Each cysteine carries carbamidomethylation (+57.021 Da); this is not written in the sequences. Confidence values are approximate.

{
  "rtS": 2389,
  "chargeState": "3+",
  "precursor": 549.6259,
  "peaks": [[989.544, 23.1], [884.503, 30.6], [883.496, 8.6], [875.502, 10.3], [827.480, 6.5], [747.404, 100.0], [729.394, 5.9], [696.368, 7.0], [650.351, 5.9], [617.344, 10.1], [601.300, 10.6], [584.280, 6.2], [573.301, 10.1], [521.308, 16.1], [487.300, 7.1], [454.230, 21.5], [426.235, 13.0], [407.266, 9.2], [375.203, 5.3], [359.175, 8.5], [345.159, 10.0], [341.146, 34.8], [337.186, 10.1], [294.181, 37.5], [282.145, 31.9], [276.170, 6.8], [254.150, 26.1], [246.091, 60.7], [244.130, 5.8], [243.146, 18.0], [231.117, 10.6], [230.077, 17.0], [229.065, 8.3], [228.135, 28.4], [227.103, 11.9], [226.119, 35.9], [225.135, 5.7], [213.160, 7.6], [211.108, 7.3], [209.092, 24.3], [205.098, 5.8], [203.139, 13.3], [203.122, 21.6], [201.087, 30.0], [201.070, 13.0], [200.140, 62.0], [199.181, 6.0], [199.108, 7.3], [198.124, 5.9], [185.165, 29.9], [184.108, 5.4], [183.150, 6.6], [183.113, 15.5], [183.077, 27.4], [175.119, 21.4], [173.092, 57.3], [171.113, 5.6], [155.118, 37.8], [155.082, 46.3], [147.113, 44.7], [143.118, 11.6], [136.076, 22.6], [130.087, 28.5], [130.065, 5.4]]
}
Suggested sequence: EAVMNINKPENLFK (99%)
Modifications: none; Chemical formula: C73H119N19O22S; Monoisotopic mass: 1645.8498 Da; Precursor error: +3.7 ppm; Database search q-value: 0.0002; Organism: Equus caballus; Observed mass: 1645.856 Da; Order taken from the database: E1-A2, V3-I6
Annotated peaks: 147.113 is y_1 | 294.181 is y_2 | 407.266 is y_3 | 521.308 is y_4 | 650.351 is y_5 | 747.404 is y_6 | 875.502 is y_7 | 989.544 is y_8 | 201.087 is b_2 | 130.087 is y_1-NH3 | 276.170 is y_2-H2O | 729.394 is y_6-H2O | 183.077 is b_2-H2O | 282.145 is b_3-H2O | 173.092 is a_2 | 341.146 is internal-PEN | 345.159 is internal-VMN | 359.175 is internal-MNI | 375.203 is internal-NLF | 454.230 is internal-PENL | 601.300 is internal-PENLF

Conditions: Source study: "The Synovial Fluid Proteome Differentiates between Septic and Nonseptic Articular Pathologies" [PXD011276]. The biological source of the sample is Equus caballus. Recorded for this sample: material: synovial fluid; health: osteochondrosis; extract: ProteoMiner low-abundance protein enrichment, on-bead tryptic digest. The protease used was trypsin. Instrument used: Q Exactive.